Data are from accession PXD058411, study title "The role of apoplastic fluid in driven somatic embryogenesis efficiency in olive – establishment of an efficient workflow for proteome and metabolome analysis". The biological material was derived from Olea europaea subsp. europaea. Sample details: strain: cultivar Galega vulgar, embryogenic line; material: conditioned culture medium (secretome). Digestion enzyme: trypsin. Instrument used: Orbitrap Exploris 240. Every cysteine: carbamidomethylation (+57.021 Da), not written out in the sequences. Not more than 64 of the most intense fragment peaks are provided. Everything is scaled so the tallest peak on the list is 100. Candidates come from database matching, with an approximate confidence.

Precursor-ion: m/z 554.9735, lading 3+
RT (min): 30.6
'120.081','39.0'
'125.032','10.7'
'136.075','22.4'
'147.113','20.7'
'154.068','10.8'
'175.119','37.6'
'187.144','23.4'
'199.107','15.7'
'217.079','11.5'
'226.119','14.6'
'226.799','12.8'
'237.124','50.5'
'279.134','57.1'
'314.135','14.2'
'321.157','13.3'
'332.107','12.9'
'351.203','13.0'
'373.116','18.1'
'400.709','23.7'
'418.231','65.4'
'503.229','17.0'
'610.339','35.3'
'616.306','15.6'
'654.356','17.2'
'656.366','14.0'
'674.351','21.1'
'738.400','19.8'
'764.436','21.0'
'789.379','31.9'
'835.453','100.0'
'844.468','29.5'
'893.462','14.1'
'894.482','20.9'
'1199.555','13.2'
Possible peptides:
1. QGGM(+15.99)ILIVPQGAHAVR (good, 90%)
PTMs: oxidation on M4
Molecular formula: C72H123N23O20S
Error: -2.9 ppm
Bonds covered: 6 of 15
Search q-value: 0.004
Precursor neutral mass: 1661.899 Da
Order not fixed by the main ion series: Q1-I5, I7-V8, G11-V15
Peak identities:
'120.081','39.0' ?
'125.032','10.7' ?
'136.075','22.4' ?
'147.113','20.7' ?
'154.068','10.8' ?
'175.119','37.6' y1
'187.144','23.4' ?
'199.107','15.7' ?
'217.079','11.5' ?
'226.119','14.6' ?
'226.799','12.8' ?
'237.124','50.5' ?
'279.134','57.1' ?
'314.135','14.2' ?
'321.157','13.3' ?
'332.107','12.9' ?
'351.203','13.0' ?
'373.116','18.1' b4-NH3
'400.709','23.7' ?
'418.231','65.4' y8²⁺
'503.229','17.0' b5
'610.339','35.3' y6
'616.306','15.6' b6
'654.356','17.2' ?
'656.366','14.0' ?
'674.351','21.1' ?
'738.400','19.8' y7
'764.436','21.0' ?
'789.379','31.9' ?
'835.453','100.0' y8
'844.468','29.5' ?
'893.462','14.1' ?
'894.482','20.9' ?
'1199.555','13.2' ?